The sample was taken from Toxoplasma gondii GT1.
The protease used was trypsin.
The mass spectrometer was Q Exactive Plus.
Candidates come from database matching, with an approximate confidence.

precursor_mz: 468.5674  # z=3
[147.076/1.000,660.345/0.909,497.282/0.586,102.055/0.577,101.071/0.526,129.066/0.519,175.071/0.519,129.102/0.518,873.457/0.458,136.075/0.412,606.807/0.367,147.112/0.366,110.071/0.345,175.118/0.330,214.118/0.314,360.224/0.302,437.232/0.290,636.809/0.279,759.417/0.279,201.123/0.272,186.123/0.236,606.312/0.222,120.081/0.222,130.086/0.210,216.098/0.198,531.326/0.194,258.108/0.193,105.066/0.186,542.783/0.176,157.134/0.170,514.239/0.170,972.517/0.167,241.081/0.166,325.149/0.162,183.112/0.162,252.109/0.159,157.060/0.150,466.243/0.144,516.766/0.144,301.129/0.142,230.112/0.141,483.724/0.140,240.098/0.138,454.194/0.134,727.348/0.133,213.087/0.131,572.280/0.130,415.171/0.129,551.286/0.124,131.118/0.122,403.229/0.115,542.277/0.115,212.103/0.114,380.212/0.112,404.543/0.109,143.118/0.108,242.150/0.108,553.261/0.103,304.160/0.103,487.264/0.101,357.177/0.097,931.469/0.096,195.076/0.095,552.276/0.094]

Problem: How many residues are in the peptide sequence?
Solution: Length: 12 residues.

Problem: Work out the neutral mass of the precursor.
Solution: The calculation (m/z − 1.00728) × 3 returns 1402.680 Da.

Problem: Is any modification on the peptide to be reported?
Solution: None to report.

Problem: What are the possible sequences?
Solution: SSQEVNVYHNVK [confident]

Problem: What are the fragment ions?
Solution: 101.071 -> imm(Q); 102.055 -> imm(E); 110.071 -> imm(H); 129.102 -> y1-H2O; 130.086 -> y1-NH3; 136.075 -> imm(Y); 147.076 -> a2; 147.112 -> y1; 157.060 -> b2-H2O; 175.071 -> b2; 186.123 -> int VN-CO; 214.118 -> int VN; 216.098 -> int SQ; 230.112 -> int QE-CO; 240.098 -> int QE-H2O; 252.109 -> int HN; 258.108 -> int QE; 301.129 -> int YH; 357.177 -> int QEV; 360.224 -> y3; 380.212 -> y6 2+; 415.171 -> int YHN; 437.232 -> y7 2+; 497.282 -> y4; 514.239 -> int NVYH; 542.277 -> y9-H2O 2+; 551.286 -> y9 2+; 606.312 -> y10-H2O 2+; 606.807 -> y10-NH3 2+; 660.345 -> y5; 759.417 -> y6; 873.457 -> y7; 972.517 -> y8

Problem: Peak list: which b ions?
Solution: b2.